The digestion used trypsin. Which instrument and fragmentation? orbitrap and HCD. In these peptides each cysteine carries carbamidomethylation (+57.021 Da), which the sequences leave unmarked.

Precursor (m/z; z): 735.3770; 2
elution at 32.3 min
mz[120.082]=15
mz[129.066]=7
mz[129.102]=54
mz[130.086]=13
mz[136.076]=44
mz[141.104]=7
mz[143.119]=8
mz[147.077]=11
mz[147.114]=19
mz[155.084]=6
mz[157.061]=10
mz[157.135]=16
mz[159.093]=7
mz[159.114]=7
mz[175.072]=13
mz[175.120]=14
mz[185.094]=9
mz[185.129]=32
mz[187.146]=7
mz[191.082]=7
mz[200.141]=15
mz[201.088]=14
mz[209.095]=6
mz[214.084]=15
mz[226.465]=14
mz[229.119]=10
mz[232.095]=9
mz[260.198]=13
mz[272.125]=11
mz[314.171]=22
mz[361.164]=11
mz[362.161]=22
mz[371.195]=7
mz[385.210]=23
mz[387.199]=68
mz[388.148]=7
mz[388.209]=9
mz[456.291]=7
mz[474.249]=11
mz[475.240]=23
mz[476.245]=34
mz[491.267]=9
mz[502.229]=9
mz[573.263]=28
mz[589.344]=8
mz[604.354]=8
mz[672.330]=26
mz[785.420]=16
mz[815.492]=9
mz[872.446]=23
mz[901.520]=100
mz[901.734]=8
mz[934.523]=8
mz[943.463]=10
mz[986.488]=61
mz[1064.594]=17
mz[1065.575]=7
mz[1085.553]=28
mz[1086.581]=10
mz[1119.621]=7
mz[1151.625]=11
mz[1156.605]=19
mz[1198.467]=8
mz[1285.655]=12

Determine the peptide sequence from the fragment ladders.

The precursor is at m/z 735.3770, its charge is 2+, and its neutral mass is 1468.739 Da.

y ladder (C-terminus first), start = water + proton (19.018):
y1 175.120: +156.102 = R
y3 387.199: +212.079 = tentatively D + P, order unknown
y4 502.229: +115.030 = D
y5 573.263: +71.034 = A
y6 672.330: +99.067 = V
y7 785.420: +113.090 = L/I
y8 872.446: +87.026 = S
y9 986.488: +114.042 = N
y10 1085.553: +99.065 = V
y11 1156.605: +71.052 = A
y12 1285.655: +129.050 = E
From the final y ion to the whole peptide (MH+): 184.09 = tentatively P + S, order unknown

b ladder, starting at 1.007 for a proton, read from the N-terminus:
b2 185.129: +184.122 = tentatively A + L/I, order unknown
b3 314.171: +129.042 = E
b4 385.210: +71.039 = A

Result: <gap 184.122>EAVNSLVAD<gap 212.079>R, incomplete where a mass is shown. L = Leu or Ile.

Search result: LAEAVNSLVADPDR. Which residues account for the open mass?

184.122 = LA (calculated 184.121)
212.079 = PD (calculated 212.080)
The whole peptide comes to 1468.752 Da, against 1468.739 measured.

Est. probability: 90%
Assignments:
ion	m/z
y3	387.199
y9	986.488
b2	185.129
y5	573.263
y10	1085.553
y6	672.330
b4	385.210
y8	872.446
b3	314.171
y11	1156.605
y7	785.420
a2	157.135
y1	175.120
y12	1285.655
internal-AEA	272.125
y4	502.229
b11-H2O	1065.575
internal-AEAV	371.195